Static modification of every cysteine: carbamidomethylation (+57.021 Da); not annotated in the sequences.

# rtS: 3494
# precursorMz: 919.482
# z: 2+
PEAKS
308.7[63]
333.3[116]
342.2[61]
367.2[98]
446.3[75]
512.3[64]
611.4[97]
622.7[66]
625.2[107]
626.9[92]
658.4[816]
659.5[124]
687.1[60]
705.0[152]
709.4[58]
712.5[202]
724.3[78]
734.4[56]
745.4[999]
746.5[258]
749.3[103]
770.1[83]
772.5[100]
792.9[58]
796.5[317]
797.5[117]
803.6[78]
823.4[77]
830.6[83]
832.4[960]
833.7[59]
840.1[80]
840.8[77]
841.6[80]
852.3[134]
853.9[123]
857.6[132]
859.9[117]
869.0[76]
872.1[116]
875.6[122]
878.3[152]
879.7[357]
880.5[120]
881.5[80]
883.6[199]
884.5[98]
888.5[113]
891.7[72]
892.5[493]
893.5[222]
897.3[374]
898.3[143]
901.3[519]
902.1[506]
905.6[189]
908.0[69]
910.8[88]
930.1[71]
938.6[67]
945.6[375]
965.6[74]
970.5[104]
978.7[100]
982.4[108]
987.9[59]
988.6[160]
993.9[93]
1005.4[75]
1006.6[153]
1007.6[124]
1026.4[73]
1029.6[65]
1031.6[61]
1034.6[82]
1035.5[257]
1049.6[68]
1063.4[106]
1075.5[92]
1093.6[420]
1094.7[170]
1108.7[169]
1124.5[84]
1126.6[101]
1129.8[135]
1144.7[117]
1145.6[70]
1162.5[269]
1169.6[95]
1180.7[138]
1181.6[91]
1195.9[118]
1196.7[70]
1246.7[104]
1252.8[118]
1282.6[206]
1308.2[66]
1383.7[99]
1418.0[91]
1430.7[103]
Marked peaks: y7 745.4, y8 832.4, y6 658.4, b10 1093.6, y9 945.6, y15-H2O++ 796.5, b11-H2O 1162.5, y7 13C 746.5, y12 1282.6, b7-H2O 712.5, b10 13C 1094.7, y10 1108.7, b9-H2O 988.6, b9 1006.6, b11 1180.7, y6 13C 659.5, b9 13C 1007.6, y3 333.3, y13 1383.7, b11 13C 1181.6, parent-H2O++ 910.8, y4 446.3, b3 342.2
First choice: DLLLTSSYLSSPDITGR (0.99)
Mods: none
Formula: C80H132N20O29
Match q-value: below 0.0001
Observed mass: 1836.949 Da
Stretches of unproven order: D1-L3, P12-D13, T15-R17

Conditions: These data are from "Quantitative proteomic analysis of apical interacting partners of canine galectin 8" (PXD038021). The analysed material came from Canis lupus familiaris. Protease for the digest: trypsin. Instrument used: LTQ Orbitrap Elite. Fragmentation used: CID. Fragment masses are of low resolution, good to about 0.5 m/z.